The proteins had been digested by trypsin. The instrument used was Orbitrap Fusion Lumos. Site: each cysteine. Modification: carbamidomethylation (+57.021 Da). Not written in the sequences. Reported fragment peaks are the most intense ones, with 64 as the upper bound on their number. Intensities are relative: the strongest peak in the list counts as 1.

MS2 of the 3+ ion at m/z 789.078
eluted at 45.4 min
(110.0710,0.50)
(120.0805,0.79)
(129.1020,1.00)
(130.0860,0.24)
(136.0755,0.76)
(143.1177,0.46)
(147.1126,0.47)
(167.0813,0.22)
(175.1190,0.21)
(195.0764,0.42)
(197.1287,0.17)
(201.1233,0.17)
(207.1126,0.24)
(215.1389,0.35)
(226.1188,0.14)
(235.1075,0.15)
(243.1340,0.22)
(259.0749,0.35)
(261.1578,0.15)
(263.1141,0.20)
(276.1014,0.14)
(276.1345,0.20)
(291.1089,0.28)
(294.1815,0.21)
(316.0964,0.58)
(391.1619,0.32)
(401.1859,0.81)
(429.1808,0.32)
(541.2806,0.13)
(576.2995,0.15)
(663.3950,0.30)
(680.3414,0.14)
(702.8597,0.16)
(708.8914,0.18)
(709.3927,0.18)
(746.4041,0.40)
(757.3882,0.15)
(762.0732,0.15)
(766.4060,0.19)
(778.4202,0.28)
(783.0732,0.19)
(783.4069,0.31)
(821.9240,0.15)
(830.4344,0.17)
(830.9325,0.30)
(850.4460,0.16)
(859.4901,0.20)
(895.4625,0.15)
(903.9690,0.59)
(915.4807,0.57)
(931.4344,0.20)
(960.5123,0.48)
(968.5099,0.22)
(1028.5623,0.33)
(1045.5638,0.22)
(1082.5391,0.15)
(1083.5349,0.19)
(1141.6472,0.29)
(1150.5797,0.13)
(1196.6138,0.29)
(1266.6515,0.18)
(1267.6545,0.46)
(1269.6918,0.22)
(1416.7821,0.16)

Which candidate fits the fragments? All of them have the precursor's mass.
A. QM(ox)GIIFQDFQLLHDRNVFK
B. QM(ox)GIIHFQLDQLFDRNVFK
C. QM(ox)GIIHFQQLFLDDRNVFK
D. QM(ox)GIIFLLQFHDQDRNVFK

Choice A, QM(ox)GIIFQDFQLLHDRNVFK. A count of matched b and y ions gives 16 for A, 9 for B, 10 for C and 10 for D.

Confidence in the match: confident
Fragment annotation: 129.1020 (y1-H2O), 120.0805 (imm(F)), 903.9690 (y14 2+), 316.0964 (b3-NH3), 915.4807 (y7), 110.0710 (imm(H)), 960.5123 (y15 2+), 147.1126 (y1), 259.0749 (b2-NH3), 1028.5623 (y8), 429.1808 (b4-NH3), 391.1619 (int. FQD), 783.4069 (p-NH3 3+), 663.3950 (y5), 830.9325 (y13 2+ 13C), 1141.6472 (y9), 778.4202 (y6), 130.0860 (y1-NH3), 1045.5638 (y17 2+), 294.1815 (y2), 276.1345 (int. FQ), 931.4344 (b8-H2O), 766.4060 (y12 2+), 783.0732 (p-H2O 3+), 709.3927 (y11 2+ 13C), 708.8914 (y11 2+), 830.4344 (y13 2+), 197.1287 (y3 2+), 1416.7821 (y11), 261.1578 (int. IF), 895.4625 (y14-NH3 2+), 821.9240 (y13-NH3 2+), 276.1014 (b2), 541.2806 (b5-H2O)